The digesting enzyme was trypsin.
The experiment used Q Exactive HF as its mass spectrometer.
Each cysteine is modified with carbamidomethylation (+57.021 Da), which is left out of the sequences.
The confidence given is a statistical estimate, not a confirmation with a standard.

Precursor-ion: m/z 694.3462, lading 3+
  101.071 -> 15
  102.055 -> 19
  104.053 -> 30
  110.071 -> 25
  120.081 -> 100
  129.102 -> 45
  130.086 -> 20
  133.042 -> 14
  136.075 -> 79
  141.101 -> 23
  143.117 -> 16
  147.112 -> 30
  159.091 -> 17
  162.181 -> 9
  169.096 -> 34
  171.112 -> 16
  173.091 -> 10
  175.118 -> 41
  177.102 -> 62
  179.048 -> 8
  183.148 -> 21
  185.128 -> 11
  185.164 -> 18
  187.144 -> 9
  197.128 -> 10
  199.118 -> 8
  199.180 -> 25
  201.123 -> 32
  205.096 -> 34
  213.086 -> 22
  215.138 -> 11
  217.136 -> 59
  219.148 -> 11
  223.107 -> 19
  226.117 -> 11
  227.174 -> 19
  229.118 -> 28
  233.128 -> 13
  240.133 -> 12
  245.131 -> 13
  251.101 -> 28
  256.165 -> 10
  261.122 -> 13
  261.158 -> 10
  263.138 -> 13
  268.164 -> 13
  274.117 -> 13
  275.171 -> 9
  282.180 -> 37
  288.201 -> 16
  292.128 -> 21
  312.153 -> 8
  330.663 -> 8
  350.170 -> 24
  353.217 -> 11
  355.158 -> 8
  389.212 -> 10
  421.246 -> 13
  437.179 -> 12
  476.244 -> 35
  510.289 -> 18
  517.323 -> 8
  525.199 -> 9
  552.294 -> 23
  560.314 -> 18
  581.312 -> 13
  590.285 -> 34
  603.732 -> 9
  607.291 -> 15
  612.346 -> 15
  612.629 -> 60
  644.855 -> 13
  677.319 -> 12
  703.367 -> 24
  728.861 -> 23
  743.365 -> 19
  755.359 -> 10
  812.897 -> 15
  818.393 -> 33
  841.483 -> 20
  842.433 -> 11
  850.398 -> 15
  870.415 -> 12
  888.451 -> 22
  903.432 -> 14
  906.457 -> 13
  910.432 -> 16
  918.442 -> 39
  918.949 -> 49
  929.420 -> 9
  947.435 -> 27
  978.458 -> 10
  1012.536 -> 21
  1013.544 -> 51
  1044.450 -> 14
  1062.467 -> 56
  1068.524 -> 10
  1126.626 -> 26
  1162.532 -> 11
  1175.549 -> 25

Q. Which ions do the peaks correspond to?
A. 101.071 (immonium Q); 102.055 (immonium E); 120.081 (immonium F); 129.102 (y(1)-H2O+); 130.086 (y(1)-NH3+); 136.075 (immonium Y); 147.112 (y(1)+); 177.102 (a(2)+); 205.096 (b(2)+); 240.133 (int(APA)); 268.164 (int(VAP)); 274.117 (b(3)-H2O+); 275.171 (y(2)+); 282.180 (int(PAL)); 292.128 (b(3)+); 350.170 (int(SYV)); 353.217 (int(APAL)); 389.212 (y(3)+); 437.179 (b(4)-H2O+); 476.244 (y(4)+); 510.289 (int(PALLD)); 590.285 (y(5)+); 607.291 (b(6)-H2O+); 703.367 (y(6)+); 728.861 (y(13)++); 818.393 (y(7)+); 888.451 (b(9)-H2O+); 906.457 (b(9)+); 929.420 (y(8)-H2O+); 947.435 (y(8)+); 1044.450 (y(9)-H2O+); 1062.467 (y(9)+); 1175.549 (y(10)+)

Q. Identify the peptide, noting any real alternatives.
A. GFSYVAPALLDEDLNSNQK 0.99